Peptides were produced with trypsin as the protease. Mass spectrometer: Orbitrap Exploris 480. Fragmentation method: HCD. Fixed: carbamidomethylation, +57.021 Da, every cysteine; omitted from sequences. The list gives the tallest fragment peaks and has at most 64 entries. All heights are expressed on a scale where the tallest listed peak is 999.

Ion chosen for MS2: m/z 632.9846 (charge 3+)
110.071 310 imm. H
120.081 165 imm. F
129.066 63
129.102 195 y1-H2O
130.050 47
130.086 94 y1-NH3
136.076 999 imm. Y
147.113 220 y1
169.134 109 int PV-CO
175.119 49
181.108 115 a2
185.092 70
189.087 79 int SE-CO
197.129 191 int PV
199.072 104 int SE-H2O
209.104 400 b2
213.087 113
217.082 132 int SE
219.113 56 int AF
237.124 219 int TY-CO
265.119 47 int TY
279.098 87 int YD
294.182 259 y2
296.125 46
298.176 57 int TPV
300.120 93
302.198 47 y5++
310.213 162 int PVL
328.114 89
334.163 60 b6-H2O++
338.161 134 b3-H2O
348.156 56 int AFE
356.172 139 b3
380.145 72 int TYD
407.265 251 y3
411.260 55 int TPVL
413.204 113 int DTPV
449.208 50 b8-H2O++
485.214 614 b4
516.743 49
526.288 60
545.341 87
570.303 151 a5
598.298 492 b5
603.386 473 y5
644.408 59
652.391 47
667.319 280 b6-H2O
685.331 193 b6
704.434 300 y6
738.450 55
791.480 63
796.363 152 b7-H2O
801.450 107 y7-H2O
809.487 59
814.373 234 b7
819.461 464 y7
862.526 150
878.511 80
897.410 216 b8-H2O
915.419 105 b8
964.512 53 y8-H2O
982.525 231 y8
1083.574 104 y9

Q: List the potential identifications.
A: HAFEISETYDTPVLFK (prob. 99%)

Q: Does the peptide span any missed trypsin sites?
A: None present.